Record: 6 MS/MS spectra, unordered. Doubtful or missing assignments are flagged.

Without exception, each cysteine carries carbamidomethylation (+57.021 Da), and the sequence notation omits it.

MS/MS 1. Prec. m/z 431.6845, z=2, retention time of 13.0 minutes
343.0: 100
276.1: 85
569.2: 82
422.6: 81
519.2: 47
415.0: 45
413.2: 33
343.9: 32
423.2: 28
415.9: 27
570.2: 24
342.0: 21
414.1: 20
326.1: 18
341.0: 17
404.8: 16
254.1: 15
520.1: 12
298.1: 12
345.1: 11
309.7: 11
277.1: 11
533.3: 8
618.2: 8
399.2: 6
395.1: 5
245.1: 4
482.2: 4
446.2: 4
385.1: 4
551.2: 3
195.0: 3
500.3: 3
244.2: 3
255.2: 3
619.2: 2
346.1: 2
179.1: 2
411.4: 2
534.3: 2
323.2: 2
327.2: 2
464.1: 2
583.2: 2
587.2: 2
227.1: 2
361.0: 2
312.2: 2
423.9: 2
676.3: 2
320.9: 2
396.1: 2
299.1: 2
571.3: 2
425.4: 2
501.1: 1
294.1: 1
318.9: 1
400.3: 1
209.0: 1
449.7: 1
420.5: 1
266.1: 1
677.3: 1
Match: no reliable match
Measured neutral mass: 861.354 Da

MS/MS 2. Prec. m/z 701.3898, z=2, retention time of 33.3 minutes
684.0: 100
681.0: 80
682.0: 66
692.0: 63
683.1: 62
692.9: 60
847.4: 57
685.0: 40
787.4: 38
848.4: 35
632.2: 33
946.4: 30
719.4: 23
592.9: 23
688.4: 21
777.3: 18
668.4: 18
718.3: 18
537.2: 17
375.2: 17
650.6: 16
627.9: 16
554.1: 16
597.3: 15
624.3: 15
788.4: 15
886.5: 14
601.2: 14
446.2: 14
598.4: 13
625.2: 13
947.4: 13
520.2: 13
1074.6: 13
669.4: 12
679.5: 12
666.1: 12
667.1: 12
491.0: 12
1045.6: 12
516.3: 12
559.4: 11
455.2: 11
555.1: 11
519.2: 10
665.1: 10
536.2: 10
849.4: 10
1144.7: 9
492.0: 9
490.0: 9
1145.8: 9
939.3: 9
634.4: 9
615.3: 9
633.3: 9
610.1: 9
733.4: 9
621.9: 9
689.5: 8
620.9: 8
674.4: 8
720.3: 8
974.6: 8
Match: LSNNSVVEIASLR, 90%
Molecular formula: C59H104N18O21; From protein: Microspherule protein 1 (MCRS1, Q96EZ8); Position in protein: 427-439; Measured neutral mass: 1400.765 Da
Labelled peaks: 375.2 = y3; 446.2 = y4; 516.3 = b5; 559.4 = y5; 597.3 = b6-H2O; 615.3 = b6; 688.4 = y6; 689.5 = y6 13C; 692.0 = precursor-H2O^2+; 787.4 = y7; 788.4 = y7 13C; 886.5 = y8

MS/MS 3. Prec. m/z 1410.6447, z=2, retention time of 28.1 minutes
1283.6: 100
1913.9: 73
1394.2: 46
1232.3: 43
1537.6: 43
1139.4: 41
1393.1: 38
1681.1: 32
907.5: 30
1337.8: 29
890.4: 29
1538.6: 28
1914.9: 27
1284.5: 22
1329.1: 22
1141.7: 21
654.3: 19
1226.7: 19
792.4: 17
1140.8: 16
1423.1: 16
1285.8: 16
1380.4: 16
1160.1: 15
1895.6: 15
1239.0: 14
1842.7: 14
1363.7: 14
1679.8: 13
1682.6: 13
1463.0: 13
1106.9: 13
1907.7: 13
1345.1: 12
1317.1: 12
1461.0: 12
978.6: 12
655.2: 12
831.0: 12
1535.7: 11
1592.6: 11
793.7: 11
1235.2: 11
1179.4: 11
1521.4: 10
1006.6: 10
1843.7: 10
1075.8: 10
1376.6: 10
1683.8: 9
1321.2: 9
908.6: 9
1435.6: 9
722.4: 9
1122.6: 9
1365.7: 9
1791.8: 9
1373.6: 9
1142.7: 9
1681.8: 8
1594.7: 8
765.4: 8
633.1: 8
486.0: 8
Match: NGADHLLADAYSGHDGSPEMQPAPQNK, 99%
Molecular formula: C118H178N36O43S; From protein: NMDA receptor synaptonuclear signaling and neuronal migration factor (NSMF, Q6X4W1); Position in protein: 42-68; Measured neutral mass: 2819.275 Da
Labelled peaks: 486.0 = y4; 654.3 = y6; 765.4 = y7-NH3; 792.4 = b8; 890.4 = b9-NH3; 907.5 = b9; 908.6 = b9 13C; 978.6 = b10; 1106.9 = y21^2+; 1139.4 = y10; 1141.7 = b11; 1142.7 = b11 13C; 1226.7 = y11; 1232.3 = y23^2+; 1283.6 = y12; 1284.5 = y12 13C; 1337.8 = b26^2+; 1535.7 = y14; 1537.6 = b15; 1538.6 = b15 13C; 1592.6 = y15; 1594.7 = b16; 1679.8 = y16; 1842.7 = y17; 1843.7 = y17 13C; 1907.7 = b19; 1913.9 = y18; 1914.9 = y18 13C

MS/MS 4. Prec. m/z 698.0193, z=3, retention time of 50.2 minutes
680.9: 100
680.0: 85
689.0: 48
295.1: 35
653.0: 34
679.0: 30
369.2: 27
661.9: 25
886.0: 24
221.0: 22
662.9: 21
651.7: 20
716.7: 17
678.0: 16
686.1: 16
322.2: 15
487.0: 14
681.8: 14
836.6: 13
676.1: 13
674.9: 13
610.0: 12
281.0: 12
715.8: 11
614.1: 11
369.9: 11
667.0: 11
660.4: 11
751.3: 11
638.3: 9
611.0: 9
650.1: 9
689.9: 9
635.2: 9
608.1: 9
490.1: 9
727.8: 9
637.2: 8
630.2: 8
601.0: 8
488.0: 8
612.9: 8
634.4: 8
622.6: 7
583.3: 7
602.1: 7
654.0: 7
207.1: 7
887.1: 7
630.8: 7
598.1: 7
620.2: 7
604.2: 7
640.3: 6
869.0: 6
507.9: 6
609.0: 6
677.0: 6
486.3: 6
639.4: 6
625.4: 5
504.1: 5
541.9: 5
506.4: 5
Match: ENLFSFQTATTTMQAVFR, 90%
Molecular formula: C93H142N24O29S; From protein: Isoform 2 of NMDA receptor synaptonuclear signaling and neuronal migration factor (NSMF, Q6X4W1-2); Position in protein: 221-238; Measured neutral mass: 2091.036 Da
Labelled peaks: 322.2 = y2; 486.3 = b4-H2O; 504.1 = b4; 614.1 = y11^2+; 620.2 = y5; 678.0 = y12^2+; 727.8 = b13-H2O^2+; 751.3 = y6 or y13^2+; 836.6 = b15^2+; 886.0 = b16^2+

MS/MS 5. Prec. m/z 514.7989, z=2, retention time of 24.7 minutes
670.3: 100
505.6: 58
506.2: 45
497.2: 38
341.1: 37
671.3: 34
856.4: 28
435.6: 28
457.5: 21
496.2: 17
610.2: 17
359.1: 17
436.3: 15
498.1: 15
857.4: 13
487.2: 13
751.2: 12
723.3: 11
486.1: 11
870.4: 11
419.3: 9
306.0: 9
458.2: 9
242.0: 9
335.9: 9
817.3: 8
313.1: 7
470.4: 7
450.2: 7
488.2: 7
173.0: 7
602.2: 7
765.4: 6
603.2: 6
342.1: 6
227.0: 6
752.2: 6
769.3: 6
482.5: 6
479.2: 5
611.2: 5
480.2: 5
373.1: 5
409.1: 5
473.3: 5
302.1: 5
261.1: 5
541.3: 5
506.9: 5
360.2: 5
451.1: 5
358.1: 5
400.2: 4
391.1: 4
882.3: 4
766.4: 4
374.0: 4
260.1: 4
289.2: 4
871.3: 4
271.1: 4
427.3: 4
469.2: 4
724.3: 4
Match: none found
Measured neutral mass: 1027.583 Da

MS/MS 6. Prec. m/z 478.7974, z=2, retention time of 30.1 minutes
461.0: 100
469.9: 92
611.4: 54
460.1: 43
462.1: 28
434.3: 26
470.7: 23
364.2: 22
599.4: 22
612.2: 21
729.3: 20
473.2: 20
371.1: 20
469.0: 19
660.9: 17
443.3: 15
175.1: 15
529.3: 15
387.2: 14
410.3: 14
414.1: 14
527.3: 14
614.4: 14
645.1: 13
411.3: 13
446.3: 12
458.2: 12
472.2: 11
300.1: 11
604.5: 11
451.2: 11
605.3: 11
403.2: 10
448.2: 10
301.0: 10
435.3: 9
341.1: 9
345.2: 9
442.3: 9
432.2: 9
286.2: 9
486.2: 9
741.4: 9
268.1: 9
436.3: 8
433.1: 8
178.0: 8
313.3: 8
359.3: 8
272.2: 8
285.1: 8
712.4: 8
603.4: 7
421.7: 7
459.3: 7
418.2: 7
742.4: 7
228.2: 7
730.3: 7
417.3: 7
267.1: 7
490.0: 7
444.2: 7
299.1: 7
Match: LNSLAIGLR, 70%; else other, 30%
Measured neutral mass: 955.580 Da
Labelled peaks: 175.1 = y1; 228.2 = b2; 345.2 = y3; 458.2 = y4; 469.9 = precursor-H2O^2+; 529.3 = y5; 712.4 = y7-NH3; 729.3 = y7; 730.3 = y7 13C

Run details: The origin of the sample is Homo sapiens. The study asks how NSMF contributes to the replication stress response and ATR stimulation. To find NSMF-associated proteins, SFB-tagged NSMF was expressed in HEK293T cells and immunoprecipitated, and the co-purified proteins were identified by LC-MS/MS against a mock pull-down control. The sample: strain: HEK293T; material: cell lysate; extract: FLAG-M2 immunoprecipitation, in-gel digest. Digestion: trypsin. Instrument: Orbitrap Fusion Lumos, CID. MS2 resolution: low (0.5 m/z tolerance).